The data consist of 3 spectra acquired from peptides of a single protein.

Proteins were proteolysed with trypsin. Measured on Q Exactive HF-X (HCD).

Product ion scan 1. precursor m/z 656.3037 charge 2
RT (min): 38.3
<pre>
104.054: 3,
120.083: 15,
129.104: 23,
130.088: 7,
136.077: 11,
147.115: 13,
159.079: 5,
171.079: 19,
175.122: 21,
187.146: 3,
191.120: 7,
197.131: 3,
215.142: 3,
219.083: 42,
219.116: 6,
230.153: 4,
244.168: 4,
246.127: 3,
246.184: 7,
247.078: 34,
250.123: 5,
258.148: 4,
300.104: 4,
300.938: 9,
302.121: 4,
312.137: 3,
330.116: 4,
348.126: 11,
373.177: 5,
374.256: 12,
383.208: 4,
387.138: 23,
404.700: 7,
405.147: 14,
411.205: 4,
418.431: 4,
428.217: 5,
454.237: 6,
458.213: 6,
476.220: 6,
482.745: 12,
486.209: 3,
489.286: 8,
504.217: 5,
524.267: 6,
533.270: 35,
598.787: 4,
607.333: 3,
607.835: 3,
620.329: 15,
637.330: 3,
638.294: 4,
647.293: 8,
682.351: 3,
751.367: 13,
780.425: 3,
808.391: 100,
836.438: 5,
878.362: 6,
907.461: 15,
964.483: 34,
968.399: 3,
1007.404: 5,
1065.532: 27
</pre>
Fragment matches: {"175.122": "y1", "374.256": "y3", "489.286": "y4", "620.329": "y5", "751.367": "y6", "808.391": "y7", "404.700": "y7++", "907.461": "y8", "454.237": "y8++", "964.483": "y9", "482.745": "y9++", "1065.532": "y10", "533.270": "y10++", "598.787": "y11++", "247.078": "b2", "348.126": "b3", "405.147": "b4", "504.217": "b5", "524.267": "y10-H2O++", "330.116": "b3-H2O", "387.138": "b4-H2O", "486.209": "b5-H2O", "219.083": "a2", "476.220": "a5", "647.293": "prec-H2O++", "159.079": "int(TG)", "258.148": "int(TGV)", "104.054": "imm. M"}
Possible sequences:
1. DMTGVGMMDAKR 0.99

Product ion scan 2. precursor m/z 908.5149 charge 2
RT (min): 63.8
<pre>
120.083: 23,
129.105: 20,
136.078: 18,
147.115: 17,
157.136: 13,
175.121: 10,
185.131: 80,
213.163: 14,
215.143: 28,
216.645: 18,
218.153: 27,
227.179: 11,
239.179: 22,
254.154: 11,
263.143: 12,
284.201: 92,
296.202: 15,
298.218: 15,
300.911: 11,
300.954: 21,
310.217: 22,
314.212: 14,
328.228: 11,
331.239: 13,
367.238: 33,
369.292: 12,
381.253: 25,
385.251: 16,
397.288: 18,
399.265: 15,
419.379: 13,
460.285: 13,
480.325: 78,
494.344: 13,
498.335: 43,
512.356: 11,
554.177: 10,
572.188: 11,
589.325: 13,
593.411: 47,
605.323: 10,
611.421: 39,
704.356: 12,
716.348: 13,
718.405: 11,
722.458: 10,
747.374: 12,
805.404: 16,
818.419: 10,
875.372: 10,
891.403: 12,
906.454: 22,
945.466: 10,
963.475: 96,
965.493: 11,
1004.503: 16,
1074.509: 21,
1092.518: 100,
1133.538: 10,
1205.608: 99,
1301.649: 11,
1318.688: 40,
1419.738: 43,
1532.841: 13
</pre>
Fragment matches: {"147.115": "y1", "218.153": "y2", "331.239": "y3", "460.285": "y4", "589.325": "y5", "704.356": "y6", "805.404": "y7", "906.454": "y8", "963.475": "y9", "1092.518": "y10", "1205.608": "y11", "1318.688": "y12", "1419.738": "y13", "185.131": "b2", "284.201": "b3", "397.288": "b4", "498.335": "b5", "611.421": "b6", "129.105": "y1-H2O", "314.212": "y3-NH3", "945.466": "y9-H2O", "1074.509": "y10-H2O", "480.325": "b5-H2O", "593.411": "b6-H2O", "157.136": "a2", "369.292": "a4", "213.163": "int(VL)", "215.143": "int(LT)", "227.179": "int(LI)", "310.217": "int(LTL-H2O)", "328.228": "int(LTL)", "385.251": "int(AVLT)"}
Possible sequences:
1. IAVLTLIEGTTDEEIAK 0.99

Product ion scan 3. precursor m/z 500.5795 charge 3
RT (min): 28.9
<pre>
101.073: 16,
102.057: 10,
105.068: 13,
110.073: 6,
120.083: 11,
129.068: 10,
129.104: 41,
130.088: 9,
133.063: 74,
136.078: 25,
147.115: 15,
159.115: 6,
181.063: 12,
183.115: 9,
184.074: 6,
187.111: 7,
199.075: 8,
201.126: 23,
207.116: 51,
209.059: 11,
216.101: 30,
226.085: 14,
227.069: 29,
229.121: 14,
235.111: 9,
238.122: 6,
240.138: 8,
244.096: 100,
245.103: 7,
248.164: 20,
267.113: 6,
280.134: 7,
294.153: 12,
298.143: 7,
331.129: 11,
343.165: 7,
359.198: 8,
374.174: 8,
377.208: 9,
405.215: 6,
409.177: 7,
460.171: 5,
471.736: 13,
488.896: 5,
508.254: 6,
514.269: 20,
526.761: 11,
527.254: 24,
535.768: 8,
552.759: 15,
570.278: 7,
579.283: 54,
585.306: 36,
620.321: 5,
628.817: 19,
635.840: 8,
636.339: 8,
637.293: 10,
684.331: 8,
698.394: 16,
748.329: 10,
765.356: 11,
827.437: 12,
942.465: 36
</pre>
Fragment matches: {"147.115": "y1", "248.164": "y2", "377.208": "y3", "514.269": "y4", "585.306": "y5", "698.394": "y6", "827.437": "y7", "942.465": "y8", "471.736": "y8++", "535.768": "y9++", "579.283": "y10++", "628.817": "y11++", "244.096": "b2", "343.165": "b3", "129.104": "y1-H2O", "130.088": "y1-NH3", "359.198": "y3-H2O", "405.215": "y7-H2O++", "526.761": "y9-H2O++", "527.254": "y9-NH3++", "570.278": "y10-H2O++", "684.331": "y12-NH3++", "226.085": "b2-H2O", "227.069": "b2-NH3", "216.101": "a2", "159.115": "int(VS-CO)", "187.111": "int(VS)", "267.113": "int(HE)", "331.129": "int(SQD)", "460.171": "int(SQDE)", "101.073": "imm. Q", "102.057": "imm. E", "110.073": "imm. H"}
Possible sequences:
1. DQVSQDEIAHETK 0.99

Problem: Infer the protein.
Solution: Elongation factor Ts (tsf, A0AAW9JZS4, Carnobacterium maltaromaticum).

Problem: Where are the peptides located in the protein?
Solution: DMTGVGMMDAKR (14-25), IAVLTLIEGTTDEEIAK (162-178), DQVSQDEIAHETK (195-207).

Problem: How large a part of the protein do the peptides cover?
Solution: Coverage: 42 of 293 residues, 14%.